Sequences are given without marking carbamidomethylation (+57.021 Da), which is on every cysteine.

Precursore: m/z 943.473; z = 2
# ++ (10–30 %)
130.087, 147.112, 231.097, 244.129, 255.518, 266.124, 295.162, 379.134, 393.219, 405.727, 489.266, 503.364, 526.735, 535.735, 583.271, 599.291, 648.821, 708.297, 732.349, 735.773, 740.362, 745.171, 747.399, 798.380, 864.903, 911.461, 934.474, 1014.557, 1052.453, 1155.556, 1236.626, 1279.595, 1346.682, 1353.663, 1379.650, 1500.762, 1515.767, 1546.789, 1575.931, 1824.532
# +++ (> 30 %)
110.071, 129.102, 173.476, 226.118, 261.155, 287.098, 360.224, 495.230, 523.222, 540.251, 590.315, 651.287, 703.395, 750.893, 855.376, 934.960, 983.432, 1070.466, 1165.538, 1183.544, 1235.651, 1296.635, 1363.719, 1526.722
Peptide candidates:
  GGGDVHQGFQSLLTEVNK: 0.99
Modified residues: none; Theoretical neutral mass: 1884.9330 Da; Observed mass: 1884.931 Da; Termini: one end was not made by the enzyme; Residues whose order the peaks leave open: G1-D4
Interpreted peaks: 110.071 [imm. H], 129.102 [y1-H2O], 130.087 [y1-NH3], 147.112 [y1], 231.097 [int(TE)], 244.129 [y2-NH3], 261.155 [y2], 266.124 [int(HQ)], 287.098 [b4], 360.224 [y3], 489.266 [y4], 495.230 [a6], 523.222 [b6], 526.735 [b11-H2O++], 535.735 [b11++], 583.271 [b12-H2O++], 590.315 [y5], 648.821 [b13++], 651.287 [b7], 703.395 [y6], 708.297 [b8], 750.893 [y13++], 855.376 [b9], 934.474 [p-H2O++], 934.960 [p-NH3++], 983.432 [b10], 1014.557 [y9-NH3], 1052.453 [b11-H2O], 1070.466 [b11], 1155.556 [a12], 1165.538 [b12-H2O], 1183.544 [b12], 1235.651 [y11], 1279.595 [b13-NH3], 1296.635 [b13], 1346.682 [y12-NH3], 1363.719 [y12], 1379.650 [b14-H2O], 1500.762 [y13], 1526.722 [b15]

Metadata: The sample was obtained from Mus musculus. Recorded for this sample: material: liver tissue; health: hepatocellular carcinoma. The protease here was trypsin. Mass spectrometer Orbitrap Fusion, fragmentation HCD.